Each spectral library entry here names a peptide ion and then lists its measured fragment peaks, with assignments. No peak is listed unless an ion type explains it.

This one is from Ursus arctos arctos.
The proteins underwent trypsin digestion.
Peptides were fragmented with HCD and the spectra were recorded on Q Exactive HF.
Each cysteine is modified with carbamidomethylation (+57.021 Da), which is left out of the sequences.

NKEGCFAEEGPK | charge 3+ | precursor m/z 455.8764
102.056 83 <imm. E>;
120.081 1000 <imm. F>;
129.103 190 <y(1)-H2O>;
133.044 105 <imm. C(cam)>;
147.113 65 <y(1)>;
155.082 57 <GP internal>;
226.155 85 <y(2)-H2O>;
244.166 203 <y(2)>;
301.188 429 <y(3)>;
329.092 95 <EGC-H2O internal>;
347.102 61 <EGC internal>;
430.231 223 <y(4)>;
541.263 176 <y(5)-H2O>;
559.274 421 <y(5)>;
589.242 143 <b(5)>;
630.312 601 <y(6)>;
777.380 182 <y(7)>
Est. probability: 99%